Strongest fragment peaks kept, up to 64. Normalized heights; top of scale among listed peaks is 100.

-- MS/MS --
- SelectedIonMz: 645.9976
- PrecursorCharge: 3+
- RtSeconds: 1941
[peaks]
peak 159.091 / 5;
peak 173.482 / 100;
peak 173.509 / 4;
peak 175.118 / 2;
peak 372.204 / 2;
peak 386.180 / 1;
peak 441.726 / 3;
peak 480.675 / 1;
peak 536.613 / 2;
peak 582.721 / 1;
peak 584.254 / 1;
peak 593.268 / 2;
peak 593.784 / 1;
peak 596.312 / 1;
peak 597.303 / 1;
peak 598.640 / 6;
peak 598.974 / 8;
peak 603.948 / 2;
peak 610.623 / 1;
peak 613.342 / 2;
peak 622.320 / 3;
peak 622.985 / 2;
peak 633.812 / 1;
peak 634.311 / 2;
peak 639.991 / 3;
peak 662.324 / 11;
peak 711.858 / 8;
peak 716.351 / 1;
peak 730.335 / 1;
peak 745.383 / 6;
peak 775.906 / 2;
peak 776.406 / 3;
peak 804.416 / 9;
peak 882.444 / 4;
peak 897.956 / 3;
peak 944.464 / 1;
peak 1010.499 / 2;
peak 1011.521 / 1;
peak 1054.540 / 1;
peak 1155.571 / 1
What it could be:
* AAWGKVGGQAGAHGAEALER, probability 0.90
Bonds covered: 11 of 19
Stretches of unproven order: G8-A10, G11-A12, G14-E19
Annotation:
ion	m/z
imm(W)	159.09
y1	175.12
internal-WGK	372.20
b4	386.18
y8++	441.73
y17+++	536.61
b13++	596.31
y18+++	598.64
y18+++ M+1	598.97
b6	613.34
y19+++	622.32
y13++	633.81
y13++ M+1	634.31
precursor-H2O+++	639.99
y14++	662.32
y15++	711.86
b16-NH3++	716.35
y7	745.38
y16++	775.91
y16++ M+1	776.41
y17++	804.42
y8	882.44
y10	1010.50
b12	1054.54

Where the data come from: Organism(s): Sus scrofa. Recorded for this sample: material: vocal fold; treatment: native (not decellularized). Digestion was done with trypsin. Instrument of acquisition: Orbitrap Fusion.